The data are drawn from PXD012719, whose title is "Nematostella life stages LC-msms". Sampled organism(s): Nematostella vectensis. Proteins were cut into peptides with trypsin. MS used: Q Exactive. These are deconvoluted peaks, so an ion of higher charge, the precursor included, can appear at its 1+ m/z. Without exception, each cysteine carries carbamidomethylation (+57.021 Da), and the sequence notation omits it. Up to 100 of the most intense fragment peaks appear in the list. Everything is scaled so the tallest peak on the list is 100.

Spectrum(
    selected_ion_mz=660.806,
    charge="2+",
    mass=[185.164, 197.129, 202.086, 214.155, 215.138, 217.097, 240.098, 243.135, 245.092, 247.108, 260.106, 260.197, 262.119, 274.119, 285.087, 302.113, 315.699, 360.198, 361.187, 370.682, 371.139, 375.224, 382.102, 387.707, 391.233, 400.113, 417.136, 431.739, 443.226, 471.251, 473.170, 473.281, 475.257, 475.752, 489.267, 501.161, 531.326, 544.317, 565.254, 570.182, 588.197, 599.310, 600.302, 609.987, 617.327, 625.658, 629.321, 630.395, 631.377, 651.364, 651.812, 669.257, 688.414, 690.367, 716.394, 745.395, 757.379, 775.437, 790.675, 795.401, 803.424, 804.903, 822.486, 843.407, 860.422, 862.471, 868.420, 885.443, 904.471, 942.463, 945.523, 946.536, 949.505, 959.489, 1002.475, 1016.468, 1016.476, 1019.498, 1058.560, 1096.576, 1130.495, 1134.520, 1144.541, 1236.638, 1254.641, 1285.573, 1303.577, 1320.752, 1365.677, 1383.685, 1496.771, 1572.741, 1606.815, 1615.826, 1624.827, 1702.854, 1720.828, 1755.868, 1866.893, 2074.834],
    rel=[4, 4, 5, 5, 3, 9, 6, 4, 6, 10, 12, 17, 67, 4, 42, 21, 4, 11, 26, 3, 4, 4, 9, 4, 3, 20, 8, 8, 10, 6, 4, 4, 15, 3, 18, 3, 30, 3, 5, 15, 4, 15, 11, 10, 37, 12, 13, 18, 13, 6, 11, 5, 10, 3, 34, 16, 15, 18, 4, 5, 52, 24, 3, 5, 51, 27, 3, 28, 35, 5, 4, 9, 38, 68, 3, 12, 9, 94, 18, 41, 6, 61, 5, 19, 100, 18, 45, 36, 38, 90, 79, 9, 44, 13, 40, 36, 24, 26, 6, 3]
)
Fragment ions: y2 +LK 260.197, y3 +D 375.224, y4 +N 489.267, y5 +Q 617.327, y6 +V 716.394, y7 +S 803.424, y8 +T 904.471, y9 +D 1019.498, y10 +D 1134.520, b2 +WD 302.113, b3 +D 417.136, y4-H2O 471.251, y5-H2O 599.310, y5-NH3 600.302, y9-NH3 1002.475, a2 274.119
First choice: WDDTSVQNDLK
ID confidence: almost certain, 99%
Elemental formula: C56H85N15O22
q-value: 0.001
Source protein: Endoplasmic reticulum chaperone BIP (NEMVEDRAFT_v1g216823, A7SSL5)
Organism: Nematostella vectensis
Observed mass: 1319.597 Da
Peptide ends: one end was not made by the enzyme